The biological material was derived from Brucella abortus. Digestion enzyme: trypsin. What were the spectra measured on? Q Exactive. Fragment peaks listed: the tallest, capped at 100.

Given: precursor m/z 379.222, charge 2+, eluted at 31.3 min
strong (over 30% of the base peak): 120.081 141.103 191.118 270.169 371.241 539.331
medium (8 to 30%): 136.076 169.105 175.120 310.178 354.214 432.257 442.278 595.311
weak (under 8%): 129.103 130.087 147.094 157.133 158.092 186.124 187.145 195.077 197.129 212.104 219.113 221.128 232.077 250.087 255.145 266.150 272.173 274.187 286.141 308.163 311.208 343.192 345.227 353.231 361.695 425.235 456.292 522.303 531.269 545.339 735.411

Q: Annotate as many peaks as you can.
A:
120.081,immonium F
158.092,y(1)-NH3+
175.120,y(1)+
191.118,a(2)+
197.129,int(PV)
219.113,b(2)+
266.150,int(PAP)
270.169,y(5)++
274.187,y(2)+
353.231,y(3)-H2O+
354.214,y(3)-NH3+
371.241,y(3)+
442.278,y(4)+
522.303,y(5)-NH3+
539.331,y(5)+

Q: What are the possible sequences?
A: AFPAPVR - 99%

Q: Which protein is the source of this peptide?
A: Major facilitator family transporter (BruAb1_1665, Q57BK0), residues 392 to 398 (shared; other genes: 1).